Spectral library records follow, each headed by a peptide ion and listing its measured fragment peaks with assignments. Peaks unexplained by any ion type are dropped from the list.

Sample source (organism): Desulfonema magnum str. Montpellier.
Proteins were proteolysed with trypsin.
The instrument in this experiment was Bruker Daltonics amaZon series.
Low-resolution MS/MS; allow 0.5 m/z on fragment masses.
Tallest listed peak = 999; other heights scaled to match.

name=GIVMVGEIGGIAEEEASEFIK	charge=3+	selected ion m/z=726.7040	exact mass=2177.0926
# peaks
(1016.9,999) "b20++"
(1678.7,977) "y16+"
(500.4,416) "b5+"
(778.3,382) "b16++"
(799.4,307) "b8+"
(960.0,272) "b19++"
(623.4,260) "y5+"
(821.9,256) "b17++"
(1004.5,236) "y19++"
(877.3,173) "b18-H2O++"
(690.3,168) "y13++"
(1771.8,162) "b18+"
(746.9,154) "y14++"
(856.2,153) "b9+"
(661.9,150) "y12++"
(536.2,139) "y4+"
(669.4,132) "b14-H2O++"
(407.2,131) "y3+"
(889.4,126) "y17++"
(694.5,85) "y6+"
(658.4,65) "a7+"
(811.9,62) "y15++"
(1008.7,57) "b11-H2O+"
(476.8,57) "y8++"
(1097.4,53) "b12+"
//
Probability correct: 99%

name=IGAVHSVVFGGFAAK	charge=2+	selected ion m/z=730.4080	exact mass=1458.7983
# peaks
(721.4,999) "p-H2O++"
(796.6,426) "y8+"
(982.6,425) "y10+"
(550.3,371) "y6+"
(664.4,353) "b7+"
(645.3,352) "y13++"
(763.4,287) "b8+"
(560.3,235) "y11++"
(493.1,230) "y5+"
(895.6,207) "y9+"
(697.4,202) "y7+"
(478.3,178) "b5+"
(674.1,123) "y14++"
(609.9,120) "y12++"
(450.4,112) "a5+"
(565.3,89) "b6+"
(242.0,71) "b3+"
(313.3,66) "a4+"
(647.4,63) "b7-NH3+"
(1101.8,54) "y11-H2O+"
//
Probability correct: 99%

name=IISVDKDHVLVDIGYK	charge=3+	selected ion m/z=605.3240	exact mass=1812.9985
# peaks
(794.2,999) "y14++"
(1334.7,487) "b12+"
(504.2,276) "b9++"
(480.4,254) "y4+"
(807.7,242) "y7+"
(530.1,162) "y14+++"
(694.5,147) "y6+"
(560.8,93) "b10++"
(851.1,93) "y15++"
(643.9,93) "y11++"
(751.0,91) "y13++"
(454.7,90) "b8++"
(595.3,89) "y5+"
(227.1,85) "b2+"
(771.4,62) "b7+"
(580.0,49) "y10++"
(677.4,48) "y6-NH3+"
//
Probability correct: 99%